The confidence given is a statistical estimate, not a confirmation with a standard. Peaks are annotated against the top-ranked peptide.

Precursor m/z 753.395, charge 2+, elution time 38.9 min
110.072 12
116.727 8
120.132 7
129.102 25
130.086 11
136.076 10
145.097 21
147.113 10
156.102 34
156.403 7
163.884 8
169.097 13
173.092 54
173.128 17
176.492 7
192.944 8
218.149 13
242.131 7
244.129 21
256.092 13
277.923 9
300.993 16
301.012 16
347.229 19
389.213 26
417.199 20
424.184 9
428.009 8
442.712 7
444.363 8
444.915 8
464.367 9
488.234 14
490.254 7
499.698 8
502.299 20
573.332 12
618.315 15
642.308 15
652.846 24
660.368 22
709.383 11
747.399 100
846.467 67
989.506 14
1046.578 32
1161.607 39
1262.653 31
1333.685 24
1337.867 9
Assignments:
  147.113 y1
  218.149 y2
  389.213 y4
  502.299 y5
  573.332 y6
  660.368 y7
  747.399 y8
  846.467 y9
  1046.578 y10
  1161.607 y11
  1262.653 y12
  1333.685 y13
  173.092 b2
  244.129 b3
  129.102 y1-H2O
  130.086 y1-NH3
  642.308 b6-H2O
  145.097 a2
  417.199 int TDK[Lactyl]
  488.234 int ATDK[Lactyl]
Rank 1: TAATDK[Lactyl]VSSAIGNAK
Reliability: 0.90
Lower-ranked matches: none close
Modified residues: lactylation on K6
Explained intensity: 62%
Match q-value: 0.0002

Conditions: The material is from Frankliniella sp. BIOUG14947-G11. The sample: material: whole insect; extract: anti-lactyllysine immunoaffinity enrichment. Digested with trypsin. Tandem mass spectra were obtained on Q Exactive HF by means of HCD fragmentation.